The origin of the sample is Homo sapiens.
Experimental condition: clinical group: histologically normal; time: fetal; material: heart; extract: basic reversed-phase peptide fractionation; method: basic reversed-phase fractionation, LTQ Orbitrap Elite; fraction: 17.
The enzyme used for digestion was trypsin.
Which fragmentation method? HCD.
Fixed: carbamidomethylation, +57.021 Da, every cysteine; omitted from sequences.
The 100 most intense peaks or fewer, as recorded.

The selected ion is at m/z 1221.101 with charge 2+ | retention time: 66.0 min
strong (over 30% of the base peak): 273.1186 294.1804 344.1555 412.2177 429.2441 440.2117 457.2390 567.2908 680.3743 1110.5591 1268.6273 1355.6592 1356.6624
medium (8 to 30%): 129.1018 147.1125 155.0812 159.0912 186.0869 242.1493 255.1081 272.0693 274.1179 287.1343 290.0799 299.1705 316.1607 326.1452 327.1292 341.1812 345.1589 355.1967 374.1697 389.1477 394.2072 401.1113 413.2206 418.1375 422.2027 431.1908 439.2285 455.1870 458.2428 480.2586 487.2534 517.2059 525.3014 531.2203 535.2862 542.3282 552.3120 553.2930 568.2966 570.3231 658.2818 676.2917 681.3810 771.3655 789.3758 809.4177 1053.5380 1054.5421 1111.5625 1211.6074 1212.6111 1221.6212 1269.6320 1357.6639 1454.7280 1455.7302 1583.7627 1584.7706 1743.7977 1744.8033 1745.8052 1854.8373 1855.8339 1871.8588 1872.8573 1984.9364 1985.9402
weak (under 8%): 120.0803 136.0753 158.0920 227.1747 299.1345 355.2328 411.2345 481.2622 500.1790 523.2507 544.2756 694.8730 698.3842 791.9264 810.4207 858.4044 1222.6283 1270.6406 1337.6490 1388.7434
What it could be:
#1 GTNALLQCEVSGTGPFEISWFK, probability 99%
Molecular formula: C110H165N27O34S; Calculated mass: 2440.1733 Da; Explained intensity: 82%; Protein match: Titin (TTN, Q8WZ42); Residues: 4772-4793; Protein's organism: Homo sapiens; Neutral mass: 2440.187 Da
Peak identities: imm. F 120.08, y1-18 129.10, y1 147.11, int(GP) 155.08, int(NA-28) 158.09, imm. W 159.09, int(NA) 186.09, int(LL) 227.17, int(LQ) 242.15, b3-18 255.11, int(CE-18) 272.07, b3 273.12, int(SW) 274.12, int(TNA) 287.13, int(CE) 290.08, y2 294.18, int(NAL) 299.17, a4 316.16, b4-18 326.15, b4-17 327.13, b4 344.16, b4 M+1 345.16, int(LLQ) 355.23, int(PFE) 374.17, int(CEV) 389.15, int(QCE) 418.14, a5 429.24, int(GPFE) 431.19, b5-18 439.23, b5-17 440.21, b5 457.24, b5 M+1 458.24, y3 480.26, y3 M+1 481.26, int(PFEI) 487.25, int(QCEV) 517.21, int(LQCE) 531.22, a6 542.33, b6-18 552.31, b6-17 553.29, y4 567.29, y4 M+1 568.30, b6 570.32, y5 680.37, y5 M+1 681.38, b7 698.38, y6 809.42, y6 M+1 810.42, b8 858.40, y8 1053.54, y8 M+1 1054.54, y9 1110.56, y9 M+1 1111.56, y10 1211.61, y10 M+1 1212.61, y11 1268.63, y11 M+1 1269.63, y11 M+2 1270.64, y12-18 1337.65, y12 1355.66, y12 M+1 1356.66, y12 M+2 1357.66, y13 1454.73, y13 M+1 1455.73, y14 1583.76, y14 M+1 1584.77, y15 1743.80, y15 M+1 1744.80, y15 M+2 1745.81, y16-17 1854.84, y16-17 M+1 1855.83, y16 1871.86, y16 M+1 1872.86, y17 1984.94, y17 M+1 1985.94